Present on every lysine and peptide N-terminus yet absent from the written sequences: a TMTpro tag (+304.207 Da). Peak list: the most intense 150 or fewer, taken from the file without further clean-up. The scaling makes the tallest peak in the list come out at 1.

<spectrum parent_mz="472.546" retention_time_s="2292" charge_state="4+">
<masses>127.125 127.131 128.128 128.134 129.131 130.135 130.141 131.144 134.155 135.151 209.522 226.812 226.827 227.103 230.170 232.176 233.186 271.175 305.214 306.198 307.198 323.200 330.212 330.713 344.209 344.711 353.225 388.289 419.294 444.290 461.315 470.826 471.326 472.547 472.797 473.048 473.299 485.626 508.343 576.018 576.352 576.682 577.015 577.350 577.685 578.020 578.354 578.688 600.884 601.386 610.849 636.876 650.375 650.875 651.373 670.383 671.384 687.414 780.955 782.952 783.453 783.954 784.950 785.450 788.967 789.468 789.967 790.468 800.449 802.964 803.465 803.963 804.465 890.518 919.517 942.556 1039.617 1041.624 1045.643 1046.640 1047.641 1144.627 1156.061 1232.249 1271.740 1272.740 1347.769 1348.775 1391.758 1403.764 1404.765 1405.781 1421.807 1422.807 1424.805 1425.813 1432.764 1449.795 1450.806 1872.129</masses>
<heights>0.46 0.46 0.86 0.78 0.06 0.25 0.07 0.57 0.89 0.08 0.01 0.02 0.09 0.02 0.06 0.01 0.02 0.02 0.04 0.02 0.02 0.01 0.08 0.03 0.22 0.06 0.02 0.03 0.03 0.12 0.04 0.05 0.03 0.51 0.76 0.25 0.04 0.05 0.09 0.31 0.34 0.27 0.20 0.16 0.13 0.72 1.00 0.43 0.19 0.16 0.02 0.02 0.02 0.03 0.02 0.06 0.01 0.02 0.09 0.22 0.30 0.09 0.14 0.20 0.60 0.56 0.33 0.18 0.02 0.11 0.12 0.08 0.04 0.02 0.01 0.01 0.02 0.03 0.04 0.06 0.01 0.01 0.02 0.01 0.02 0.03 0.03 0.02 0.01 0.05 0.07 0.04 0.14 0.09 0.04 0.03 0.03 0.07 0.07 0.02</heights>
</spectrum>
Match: RPEPYKGK, good, 90%
Modifications: only the fixed ones | Chemical formula: C68[13C]21H146N16[15N]6O21 | Monoisotopic mass: 1886.1560 Da | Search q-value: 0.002 | Observed mass: 1886.155 Da | Residues whose order the peaks leave open: P2-E3, P4-Y5, G7-K8
Fragment assignments: 134.155 = tag reporter, 128.128 = tag reporter, 128.134 = tag reporter, 472.797 = p^4 13C, 131.144 = tag reporter, 472.547 = p^4, 127.125 = tag reporter, 127.131 = tag reporter, 473.048 = p^4 13C2, 130.135 = tag reporter, 344.209 = b3^2, 600.884 = y5^2, 601.386 = y5^2 13C, 508.343 = y2, 135.151 = tag reporter, 130.141 = tag reporter, 129.131 = tag reporter, 344.711 = b3^2 13C, 670.383 = b3-NH3, 470.826 = y3^2, 473.299 = p^4 13C3, 461.315 = b1, 305.214 = tag ion, 471.326 = y3^2 13C, 687.414 = b3, 271.175 = b2-NH3^2, 671.384 = b3-NH3 13C

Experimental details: The digesting enzyme was trypsin. Data acquired on Orbitrap Fusion Lumos.